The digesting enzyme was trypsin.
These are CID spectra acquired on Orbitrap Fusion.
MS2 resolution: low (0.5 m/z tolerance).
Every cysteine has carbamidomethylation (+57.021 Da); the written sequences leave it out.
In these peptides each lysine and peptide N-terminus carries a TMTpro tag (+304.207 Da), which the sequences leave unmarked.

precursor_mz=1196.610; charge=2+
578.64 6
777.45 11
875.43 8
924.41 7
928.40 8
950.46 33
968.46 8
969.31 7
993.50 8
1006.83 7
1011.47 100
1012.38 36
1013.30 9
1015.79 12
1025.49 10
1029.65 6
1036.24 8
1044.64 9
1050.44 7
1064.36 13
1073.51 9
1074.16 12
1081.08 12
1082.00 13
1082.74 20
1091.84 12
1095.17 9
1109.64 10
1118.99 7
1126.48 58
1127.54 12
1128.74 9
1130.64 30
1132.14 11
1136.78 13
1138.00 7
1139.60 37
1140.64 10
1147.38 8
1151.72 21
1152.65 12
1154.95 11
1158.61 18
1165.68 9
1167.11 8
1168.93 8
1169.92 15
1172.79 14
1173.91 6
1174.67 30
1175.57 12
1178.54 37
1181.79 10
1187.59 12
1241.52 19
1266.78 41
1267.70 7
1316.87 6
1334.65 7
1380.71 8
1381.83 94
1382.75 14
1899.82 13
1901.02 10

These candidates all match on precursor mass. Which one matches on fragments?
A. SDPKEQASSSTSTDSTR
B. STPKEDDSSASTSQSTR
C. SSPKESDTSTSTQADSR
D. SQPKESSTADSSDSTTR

B: STPKEDDSSASTSQSTR. b and y ions matched: 4 for A, 12 for B, 3 for C and 3 for D.

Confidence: near certain
Fragment assignments: y9 at 924.41, y15++ at 950.46, y10-H2O at 993.50, y10 at 1011.47, y10 isotope at 1012.38, b16++ at 1109.64, y11 at 1126.48, y11 isotope at 1127.54, b5 at 1151.72, b5 isotope at 1152.65, precursor-H2O++ at 1187.59, y12 at 1241.52, b6 at 1266.78, b6 isotope at 1267.70, b7 at 1381.83, b7 isotope at 1382.75, y15 at 1899.82